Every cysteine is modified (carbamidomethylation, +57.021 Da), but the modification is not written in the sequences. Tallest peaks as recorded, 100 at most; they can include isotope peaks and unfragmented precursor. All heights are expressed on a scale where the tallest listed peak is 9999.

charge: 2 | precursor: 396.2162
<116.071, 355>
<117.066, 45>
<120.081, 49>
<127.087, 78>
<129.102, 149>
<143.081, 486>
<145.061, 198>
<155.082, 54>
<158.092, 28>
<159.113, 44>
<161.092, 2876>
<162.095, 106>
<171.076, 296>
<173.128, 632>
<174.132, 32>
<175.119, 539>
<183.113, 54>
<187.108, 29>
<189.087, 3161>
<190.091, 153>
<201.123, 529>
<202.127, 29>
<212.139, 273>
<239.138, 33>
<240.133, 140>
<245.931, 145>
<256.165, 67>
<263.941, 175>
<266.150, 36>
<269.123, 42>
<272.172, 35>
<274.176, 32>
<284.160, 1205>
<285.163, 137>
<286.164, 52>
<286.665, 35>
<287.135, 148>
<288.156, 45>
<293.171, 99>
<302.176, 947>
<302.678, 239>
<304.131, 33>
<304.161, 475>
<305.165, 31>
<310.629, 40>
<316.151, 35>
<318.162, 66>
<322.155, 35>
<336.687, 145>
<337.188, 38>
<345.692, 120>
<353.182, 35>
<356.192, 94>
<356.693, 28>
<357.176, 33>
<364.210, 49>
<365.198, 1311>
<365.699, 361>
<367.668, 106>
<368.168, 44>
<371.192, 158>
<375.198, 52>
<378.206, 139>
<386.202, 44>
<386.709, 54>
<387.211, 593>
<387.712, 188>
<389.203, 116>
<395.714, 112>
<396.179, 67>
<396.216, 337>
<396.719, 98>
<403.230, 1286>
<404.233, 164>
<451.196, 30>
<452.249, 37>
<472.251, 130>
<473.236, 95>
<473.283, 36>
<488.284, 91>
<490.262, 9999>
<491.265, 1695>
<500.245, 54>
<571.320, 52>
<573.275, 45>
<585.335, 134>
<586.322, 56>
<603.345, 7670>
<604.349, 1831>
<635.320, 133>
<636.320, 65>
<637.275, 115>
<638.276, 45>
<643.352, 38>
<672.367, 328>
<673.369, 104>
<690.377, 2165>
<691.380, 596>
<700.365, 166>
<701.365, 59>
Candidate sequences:
* TSISVER | 99%
PTMs: none
Molecular formula: C32H58N10O13
Monoisotopic mass: 790.4185 Da
Explained intensity: 84%
Observed mass: 790.418 Da
Residues the ladder does not order: none
Peak annotations: {"158.092": "y1-NH3", "159.113": "int(SV-CO)", "161.092": "a2", "162.095": "a2 isotope", "171.076": "b2-H2O", "173.128": "int(SI-CO)", "174.132": "int(SI-CO) isotope", "175.119": "y1", "183.113": "int(SI-H2O)", "187.108": "int(SV)", "189.087": "b2", "190.091": "b2 isotope", "201.123": "int(SI)", "202.127": "int(SI) isotope", "274.176": "a3", "284.160": "b3-H2O", "285.163": "b3-H2O isotope", "286.164": "b3-H2O 2nd isotope", "287.135": "y2-NH3", "288.156": "int(SIS)", "293.171": "y5-H2O++", "304.161": "y2", "305.165": "y2 isotope", "316.151": "int(SVE)", "336.687": "y6-H2O++", "337.188": "y6-H2O++ isotope", "345.692": "y6++", "371.192": "b4-H2O", "386.202": "y3-NH3", "387.211": "precursor-H2O++", "387.712": "precursor-H2O++ isotope", "389.203": "b4", "396.216": "precursor++", "396.719": "precursor++ isotope", "403.230": "y3", "404.233": "y3 isotope", "472.251": "y4-H2O", "473.236": "y4-NH3", "490.262": "y4", "491.265": "y4 isotope", "585.335": "y5-H2O", "586.322": "y5-NH3", "603.345": "y5", "604.349": "y5 isotope", "672.367": "y6-H2O", "673.369": "y6-H2O isotope", "690.377": "y6", "691.380": "y6 isotope"}

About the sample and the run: The sample: run type: standard. Fragment ions were generated by HCD. The sample consists of synthetic peptides.